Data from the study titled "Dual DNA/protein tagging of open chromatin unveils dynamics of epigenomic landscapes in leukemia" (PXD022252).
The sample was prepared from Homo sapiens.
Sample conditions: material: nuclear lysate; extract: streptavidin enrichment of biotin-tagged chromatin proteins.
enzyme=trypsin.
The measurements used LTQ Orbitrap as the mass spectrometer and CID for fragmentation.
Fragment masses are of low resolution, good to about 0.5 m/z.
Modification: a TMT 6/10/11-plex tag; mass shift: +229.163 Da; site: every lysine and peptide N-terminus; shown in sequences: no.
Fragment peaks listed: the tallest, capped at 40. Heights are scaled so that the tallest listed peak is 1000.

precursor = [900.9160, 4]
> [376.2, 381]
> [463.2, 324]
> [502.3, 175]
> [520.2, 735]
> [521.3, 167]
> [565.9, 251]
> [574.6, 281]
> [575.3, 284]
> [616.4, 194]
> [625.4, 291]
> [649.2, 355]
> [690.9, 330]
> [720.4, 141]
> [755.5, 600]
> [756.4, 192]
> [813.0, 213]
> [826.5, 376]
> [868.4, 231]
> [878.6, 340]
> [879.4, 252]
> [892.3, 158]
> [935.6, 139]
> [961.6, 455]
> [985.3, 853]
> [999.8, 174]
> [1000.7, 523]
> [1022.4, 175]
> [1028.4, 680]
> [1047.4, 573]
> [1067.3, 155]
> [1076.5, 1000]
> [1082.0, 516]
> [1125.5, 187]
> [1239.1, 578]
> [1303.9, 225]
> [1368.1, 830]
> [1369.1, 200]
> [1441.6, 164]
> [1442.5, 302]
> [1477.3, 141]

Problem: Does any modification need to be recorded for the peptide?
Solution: No modification to report.

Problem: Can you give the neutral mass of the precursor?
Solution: It comes to 3599.635 Da, via (m/z − 1.00728) × 4.

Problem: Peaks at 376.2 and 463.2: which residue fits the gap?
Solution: Delta = 87.0; match: serine (S) (residue mass 87.0).

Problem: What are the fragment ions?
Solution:
ion	m/z
y1+	376.2
y2+	463.2
y3-H2O+	502.3
y3+	520.2
y3+ M+1	521.3
b9-H2O++	565.9
b9++	574.6
b10-H2O++	616.4
b10++	625.4
y4+	649.2
b11++	690.9
y5+ or y11++	720.4
b12++	755.5
b13++	813.0
b14++	878.6
b15++	935.6
b16++	999.8
y8+	1125.5

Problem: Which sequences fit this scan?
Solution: QHPPADSSVTMEDMNEYSNIEEFAEGSK (0.99)

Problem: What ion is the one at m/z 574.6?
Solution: The m/z 574.6 peak is b9++, meaning the first 9 residues (QHPPADSSV), charge 2+.

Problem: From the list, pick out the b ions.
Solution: b9, b10, b11, b12, b13, b14, b15 and b16.